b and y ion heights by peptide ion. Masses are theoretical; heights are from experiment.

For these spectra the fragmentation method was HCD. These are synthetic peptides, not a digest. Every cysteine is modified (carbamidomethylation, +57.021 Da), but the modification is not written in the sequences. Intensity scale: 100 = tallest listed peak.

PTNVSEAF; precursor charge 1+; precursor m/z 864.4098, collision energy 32
    166.086 [3] (y1)
    199.108 [15] (b2)
    237.123 [4] (y2)
    313.151 [100] (b3)
    412.219 [50] (b4)
    499.251 [18] (b5)
    552.266 [2] (y5)
    628.294 [19] (b6)
    699.331 [14] (b7)

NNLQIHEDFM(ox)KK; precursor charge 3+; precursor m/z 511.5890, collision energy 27
    147.113 [7] (y1)
    229.093 [25] (b2)
    275.208 [2] (y2)
    285.159 [4] (y4++)
    342.177 [8] (b3)
    407.194 [2] (y6++)
    475.724 [26] (y7++)
    532.266 [50] (y8++)
    569.312 [7] (y4)
    596.295 [43] (y9++)
    652.837 [100] (y10++)
    684.339 [7] (y5)
    693.827 [2] (b11++)
    709.858 [36] (y11++)
    813.381 [10] (y6)
    950.440 [10] (y7)
    1063.524 [4] (y8)